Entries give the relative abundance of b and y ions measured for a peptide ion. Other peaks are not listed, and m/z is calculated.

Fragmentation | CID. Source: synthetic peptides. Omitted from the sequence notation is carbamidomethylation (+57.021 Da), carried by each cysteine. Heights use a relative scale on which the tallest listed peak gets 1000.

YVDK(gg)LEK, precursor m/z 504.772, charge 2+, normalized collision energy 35
147.113  20 y1;
263.139  210 b2;
276.155  50 y2;
373.706  10 y5(2+);
378.166  60 b3;
389.239  60 y3;
423.240  20 y6(2+);
620.304  40 b4;
631.377  100 y4;
733.388  90 b5;
746.404  1000 y5;
845.473  60 y6;
862.430  130 b6

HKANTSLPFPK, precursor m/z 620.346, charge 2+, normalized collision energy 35
244.166  170 y2;
266.161  190 b2;
337.198  40 b3;
391.234  20 y3;
425.233  10 b8(2+);
451.241  30 b4;
452.250  10 y8(2+);
487.769  10 y9(2+);
488.287  240 y4;
498.767  40 b9(2+);
547.293  30 b10(2+);
552.289  680 b5;
601.371  90 y5;
639.321  20 b6;
688.403  40 y6;
752.405  220 b7;
789.451  70 y7;
849.458  40 b8;
903.493  170 y8;
974.531  1000 y9;
996.526  390 b9;
1093.579  10 b10;
1102.625  80 y10

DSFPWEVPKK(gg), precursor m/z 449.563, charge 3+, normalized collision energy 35
203.066  60 b2;
243.655  20 y3(2+);
261.156  10 y1;
293.190  10 y4(2+);
350.135  50 b3;
357.711  10 y5(2+);
389.251  70 y2;
486.303  80 y3;
499.277  1000 y7(2+);
543.766  130 b9(2+);
572.811  360 y8(2+);
585.372  20 y4;
616.327  100 y9(2+);
633.267  30 b5;
714.414  100 y5;
762.309  20 b6

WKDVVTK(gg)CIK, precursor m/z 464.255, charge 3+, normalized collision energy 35
147.113  110 y1;
158.094  30 b2(2+);
215.608  170 b3(2+);
260.197  70 y2;
314.676  110 b5(2+);
315.182  80 b2;
331.686  130 y4(2+);
365.200  60 b6(2+);
382.210  1000 y5(2+);
420.228  630 y3;
430.208  190 b3;
431.744  200 y6(2+);
481.279  240 y7(2+);
486.269  80 b7(2+);
529.277  280 b4;
538.792  270 y8(2+);
566.284  90 b8(2+);
602.840  330 y9(2+);
622.826  210 b9(2+);
628.345  350 b5;
662.365  320 y4;
729.393  60 b6;
763.413  550 y5;
862.482  30 y6

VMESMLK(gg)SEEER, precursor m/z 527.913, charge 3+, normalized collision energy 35
175.119  20 y1;
231.116  160 b2;
304.162  50 y2;
325.143  30 y5(2+);
360.159  40 b3;
433.204  110 y3;
446.212  220 y6(2+);
447.191  40 b4;
467.230  40 b7(2+);
502.754  140 y7(2+);
510.746  50 b8(2+);
562.247  60 y4;
568.274  80 y8(2+);
575.268  20 b9(2+);
578.231  30 b5;
611.790  310 y9(2+);
639.789  20 b10(2+);
649.279  310 y5;
676.312  1000 y10(2+);
691.315  70 b6;
704.310  20 b11(2+);
741.832  250 y11(2+);
891.417  30 y6;
933.453  10 b7